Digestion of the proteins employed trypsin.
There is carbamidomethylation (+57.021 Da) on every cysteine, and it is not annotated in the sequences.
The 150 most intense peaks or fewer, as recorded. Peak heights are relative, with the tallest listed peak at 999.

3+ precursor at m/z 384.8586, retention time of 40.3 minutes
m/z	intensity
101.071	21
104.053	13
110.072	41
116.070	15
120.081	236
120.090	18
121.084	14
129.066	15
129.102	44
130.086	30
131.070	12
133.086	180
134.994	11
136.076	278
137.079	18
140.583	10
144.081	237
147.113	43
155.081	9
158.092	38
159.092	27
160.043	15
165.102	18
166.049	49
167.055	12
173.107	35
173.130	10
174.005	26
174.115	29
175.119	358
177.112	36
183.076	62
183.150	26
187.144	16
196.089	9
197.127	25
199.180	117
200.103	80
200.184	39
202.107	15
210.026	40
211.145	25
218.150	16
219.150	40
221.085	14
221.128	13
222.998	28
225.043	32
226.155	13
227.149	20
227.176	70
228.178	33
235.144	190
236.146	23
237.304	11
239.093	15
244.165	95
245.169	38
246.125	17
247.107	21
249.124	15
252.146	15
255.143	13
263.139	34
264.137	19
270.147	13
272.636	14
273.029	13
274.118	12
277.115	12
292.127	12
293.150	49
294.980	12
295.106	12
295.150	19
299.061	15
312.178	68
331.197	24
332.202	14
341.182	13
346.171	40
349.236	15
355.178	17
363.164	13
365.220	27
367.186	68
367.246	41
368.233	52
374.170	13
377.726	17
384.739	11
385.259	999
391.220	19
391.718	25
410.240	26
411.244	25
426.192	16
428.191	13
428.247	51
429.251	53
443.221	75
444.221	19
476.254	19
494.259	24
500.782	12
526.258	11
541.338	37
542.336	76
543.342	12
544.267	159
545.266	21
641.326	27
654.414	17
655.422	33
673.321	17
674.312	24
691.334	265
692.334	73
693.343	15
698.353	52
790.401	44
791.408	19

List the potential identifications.
AQYVFTMHR, probability 0.99

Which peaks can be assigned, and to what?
[(101.071, "imm Q"), (104.053, "imm M"), (110.072, "imm H"), (120.081, "imm F"), (121.084, "imm F isotope"), (136.076, "imm Y"), (137.079, "imm Y isotope"), (158.092, "y1-NH3+"), (175.119, "y1+"), (183.076, "b2-NH3+"), (200.103, "b2+"), (221.128, "internal-FT-CO"), (235.144, "internal-YV-CO"), (236.146, "internal-YV-CO isotope"), (249.124, "internal-FT"), (263.139, "internal-YV"), (264.137, "y6+++"), (272.636, "y4++"), (292.127, "internal-QY"), (295.150, "y2-NH3+"), (312.178, "y2+"), (346.171, "y5++"), (363.164, "b3+"), (426.192, "y3-NH3+"), (443.221, "y3+"), (444.221, "y3+ isotope"), (526.258, "y4-H2O+"), (544.267, "y4+"), (545.266, "y4+ isotope"), (673.321, "y5-H2O+"), (674.312, "y5-NH3+"), (691.334, "y5+"), (692.334, "y5+ isotope"), (693.343, "y5+ 2nd isotope"), (790.401, "y6+"), (791.408, "y6+ isotope")]